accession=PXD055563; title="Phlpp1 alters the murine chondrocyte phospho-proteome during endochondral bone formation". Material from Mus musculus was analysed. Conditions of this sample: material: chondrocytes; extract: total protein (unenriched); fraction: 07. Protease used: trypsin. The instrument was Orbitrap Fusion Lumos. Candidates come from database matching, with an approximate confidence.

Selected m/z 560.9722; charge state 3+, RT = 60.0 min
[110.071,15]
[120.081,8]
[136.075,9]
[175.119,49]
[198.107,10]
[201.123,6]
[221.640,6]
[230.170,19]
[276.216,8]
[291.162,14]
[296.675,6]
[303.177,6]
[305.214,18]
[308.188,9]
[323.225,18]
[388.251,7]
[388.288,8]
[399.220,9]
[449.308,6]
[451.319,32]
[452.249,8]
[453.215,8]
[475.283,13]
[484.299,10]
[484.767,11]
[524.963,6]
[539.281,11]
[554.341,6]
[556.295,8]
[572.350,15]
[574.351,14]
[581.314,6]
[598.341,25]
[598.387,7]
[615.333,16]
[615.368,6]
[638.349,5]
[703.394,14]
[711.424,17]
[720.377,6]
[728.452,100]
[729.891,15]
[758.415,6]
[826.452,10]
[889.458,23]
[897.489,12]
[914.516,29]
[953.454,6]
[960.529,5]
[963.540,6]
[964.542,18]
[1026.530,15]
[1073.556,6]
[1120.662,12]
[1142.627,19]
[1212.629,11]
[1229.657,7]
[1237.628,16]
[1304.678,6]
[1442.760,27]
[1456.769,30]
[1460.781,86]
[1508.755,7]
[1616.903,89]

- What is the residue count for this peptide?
  12 residues in total.

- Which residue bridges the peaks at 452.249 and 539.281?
  gap=87.032; residue=serine (S); residue mass=87.032

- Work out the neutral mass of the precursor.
  1679.895 Da = 3 × (m/z − 1.00728).

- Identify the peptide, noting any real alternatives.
  1. (tmtpro)-M(ox)SVEADINGLRR (firm, 99%)

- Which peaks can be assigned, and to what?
  175.119  y1
615.368  y5
308.188  y5++
728.452  y6
914.516  y8
1142.627  y10
1229.657  y11
615.333  y11++
452.249  b1
539.281  b2
638.349  b3
953.454  b6
484.299  y4-NH3
598.341  y5-NH3
711.424  y6-NH3
826.452  y7-NH3
897.489  y8-NH3
1026.530  y9-NH3
1212.629  y11-NH3
475.283  b2-CH4SO
574.351  b3-CH4SO
703.394  b4-CH4SO
889.458  b6-CH4SO
305.214  cleaved tag

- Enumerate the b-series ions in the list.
  b1, b2, b3 and b6.

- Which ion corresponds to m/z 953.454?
  Ion: b6. m/z: 953.454. Corresponds to the first 6 residues (MSVEAD), charge 1+.